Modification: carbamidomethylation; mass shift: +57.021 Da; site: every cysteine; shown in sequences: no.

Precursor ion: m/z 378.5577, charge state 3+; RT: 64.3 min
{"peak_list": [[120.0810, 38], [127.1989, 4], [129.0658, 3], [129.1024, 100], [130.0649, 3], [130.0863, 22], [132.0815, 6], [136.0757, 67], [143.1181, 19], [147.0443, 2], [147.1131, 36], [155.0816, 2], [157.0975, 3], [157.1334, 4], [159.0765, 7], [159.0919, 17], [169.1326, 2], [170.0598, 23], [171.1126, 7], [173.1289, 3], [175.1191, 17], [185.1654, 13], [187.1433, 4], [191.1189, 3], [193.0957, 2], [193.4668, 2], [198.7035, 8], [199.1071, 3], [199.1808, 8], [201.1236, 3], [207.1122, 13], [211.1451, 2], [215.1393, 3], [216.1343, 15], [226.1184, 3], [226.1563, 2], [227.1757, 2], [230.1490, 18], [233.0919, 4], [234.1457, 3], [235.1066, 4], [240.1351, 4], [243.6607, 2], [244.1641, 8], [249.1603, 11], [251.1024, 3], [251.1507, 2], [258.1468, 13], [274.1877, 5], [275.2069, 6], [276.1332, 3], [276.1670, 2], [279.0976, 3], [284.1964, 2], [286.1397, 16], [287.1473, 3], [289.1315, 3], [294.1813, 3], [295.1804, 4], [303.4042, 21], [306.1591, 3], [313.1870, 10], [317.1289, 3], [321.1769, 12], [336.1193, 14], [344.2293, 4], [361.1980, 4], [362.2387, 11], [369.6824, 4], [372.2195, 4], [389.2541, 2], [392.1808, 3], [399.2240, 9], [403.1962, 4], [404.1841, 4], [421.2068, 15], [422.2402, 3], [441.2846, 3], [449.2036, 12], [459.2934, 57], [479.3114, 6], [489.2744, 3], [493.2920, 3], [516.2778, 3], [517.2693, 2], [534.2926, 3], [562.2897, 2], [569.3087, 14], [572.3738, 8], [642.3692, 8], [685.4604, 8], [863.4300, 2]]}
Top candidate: YDGILLPSKK
P(correct): 0.99
Alternatives: -
PTMs: none; Formula: C53H88N12O15; Precursor mass error: +1.8 ppm; Observed mass: 1132.651 Da
Fragment ions:
147.1131 → y1+
275.2069 → y2+
362.2387 → y3+
459.2934 → y4+
230.1490 → y4++
572.3738 → y5+
685.4604 → y6+
279.0976 → b2+
336.1193 → b3+
449.2036 → b4+
562.2897 → b5+
129.1024 → y1-H2O+
130.0863 → y1-NH3+
344.2293 → y3-H2O+
441.2846 → y4-H2O+
251.1024 → a2+
421.2068 → a4+
534.2926 → a5+
284.1964 → int. GIL
286.1397 → int. DGI
313.1870 → int. PSK
399.2240 → int. DGIL
136.0757 → imm. Y

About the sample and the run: The proteins had been digested by trypsin. The experiment used HCD for fragmentation.